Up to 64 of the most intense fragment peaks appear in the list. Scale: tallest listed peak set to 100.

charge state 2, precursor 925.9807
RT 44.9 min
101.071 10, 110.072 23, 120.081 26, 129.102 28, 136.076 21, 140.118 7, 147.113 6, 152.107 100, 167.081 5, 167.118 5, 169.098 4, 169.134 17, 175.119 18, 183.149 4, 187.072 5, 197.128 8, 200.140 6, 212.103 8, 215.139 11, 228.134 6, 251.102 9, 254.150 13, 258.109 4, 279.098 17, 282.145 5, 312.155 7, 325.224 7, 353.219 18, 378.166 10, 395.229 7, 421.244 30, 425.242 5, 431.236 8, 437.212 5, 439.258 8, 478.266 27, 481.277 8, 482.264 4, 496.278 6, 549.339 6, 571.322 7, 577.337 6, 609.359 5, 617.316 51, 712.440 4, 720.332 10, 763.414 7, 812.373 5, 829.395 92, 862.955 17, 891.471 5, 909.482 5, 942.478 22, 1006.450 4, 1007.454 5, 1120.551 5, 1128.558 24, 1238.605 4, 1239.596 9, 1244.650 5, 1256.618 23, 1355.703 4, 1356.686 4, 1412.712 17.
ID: EIK(+68.03)GVQWIPDWGQAR - 0.99
Chemical formula: C86H127N23O23
Calculated monoisotopic mass: 1849.9475 Da
Precursor error: -0.4 ppm
Matched intensity: 50%
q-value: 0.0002
Protein match: Isoleucine--tRNA ligase (ileS, Q8XA49)
Position in protein: 437-451
Order taken from the database: E1-K3, P9-D10, G12-A14
Ion assignments: imm. Q at 101.071; y1 at 175.119; internal-VQ-CO at 200.140; a2 at 215.139; internal-VQ at 228.134; internal-K(+68.03)G at 254.150; internal-K(+68.03)GV at 353.219; b3-H2O at 421.244; y4 at 431.236; b3 at 439.258; b4-H2O at 478.266; internal-K(+68.03)GVQ at 481.277; b4 at 496.278; b5-H2O at 577.337; y5 at 617.316; y7-NH3 at 812.373; y7 at 829.395; b7-H2O at 891.471; b7 at 909.482; y8 at 942.478; y9 at 1128.558; y10-H2O at 1238.605; y10-NH3 at 1239.596; y10 at 1256.618; y12 at 1412.712

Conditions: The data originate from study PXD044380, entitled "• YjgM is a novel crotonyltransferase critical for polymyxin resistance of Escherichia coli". The biological source of the sample is Escherichia coli. Sample conditions: material: whole-cell protein; genotype: wild type; extract: crotonyl-lysine peptide enrichment. The proteins underwent trypsin digestion. Instrument and fragmentation method: Q Exactive, HCD.